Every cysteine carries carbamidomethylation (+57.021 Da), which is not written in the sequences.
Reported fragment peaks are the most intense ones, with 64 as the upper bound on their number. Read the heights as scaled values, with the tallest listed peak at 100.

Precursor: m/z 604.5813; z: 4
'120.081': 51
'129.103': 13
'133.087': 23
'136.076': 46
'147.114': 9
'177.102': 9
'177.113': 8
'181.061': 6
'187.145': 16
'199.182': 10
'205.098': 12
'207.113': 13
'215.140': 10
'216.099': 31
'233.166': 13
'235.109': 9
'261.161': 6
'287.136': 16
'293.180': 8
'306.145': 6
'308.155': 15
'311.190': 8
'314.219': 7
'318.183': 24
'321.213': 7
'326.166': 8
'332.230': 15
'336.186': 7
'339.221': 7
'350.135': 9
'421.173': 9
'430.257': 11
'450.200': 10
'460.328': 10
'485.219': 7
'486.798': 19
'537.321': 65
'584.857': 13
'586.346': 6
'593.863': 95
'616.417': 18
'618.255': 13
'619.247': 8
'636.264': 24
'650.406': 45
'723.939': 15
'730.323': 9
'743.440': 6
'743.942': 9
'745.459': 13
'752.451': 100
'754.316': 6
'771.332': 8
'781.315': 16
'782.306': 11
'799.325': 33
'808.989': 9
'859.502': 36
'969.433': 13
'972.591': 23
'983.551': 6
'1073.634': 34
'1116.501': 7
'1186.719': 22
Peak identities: y1 +K 147.114; y3 +GK 332.230; y4 +K 460.328; y6 +GV 616.417; y7 +E 745.459; y8 +N 859.502; y8++ 430.257; y9 +L 972.591; y9++ 486.798; y10 +T 1073.634; y10++ 537.321; y11 +L 1186.719; y11++ 593.863; y12++ +I 650.406; y13++ +F 723.939; y14++ +G 752.451; y15++ +I 808.989; y18++ +ADY 983.551; b2 +SQ 216.099; b3 +A 287.136; b4 +Y 450.200; b6 +AD 636.264; b7 +Y 799.325; b9 +IG 969.433; b10 +F 1116.501; y1-H2O 129.103; y3-H2O 314.219; y11-H2O++ 584.857; y14-H2O++ 743.440; y14-NH3++ 743.942; b6-H2O 618.255; b7-H2O 781.315; b7-NH3 782.306; a7 771.332; GF-CO internal 177.102; LT-CO internal 187.145; GF internal 205.098; AY-CO internal 207.113; LT internal 215.140; FI-CO internal 233.166; AY internal 235.109; FI internal 261.161; AYA internal 306.145; IGF internal 318.183; YAD internal 350.135; AYAD internal 421.173; imm F 120.081; imm Y 136.076
Proposed sequence: SQAYADYIGFILTLNEGVKGKK, probability 99%
Elemental formula: C111H175N27O33
Explained intensity: 88%
Protein: Serine/threonine-protein phosphatase 2A activator (PTPA, Q15257)
Location: 42-63
Neutral mass: 2414.296 Da

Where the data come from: The biological source of the sample is Homo sapiens. Enzyme: trypsin. Dissociation method: HCD.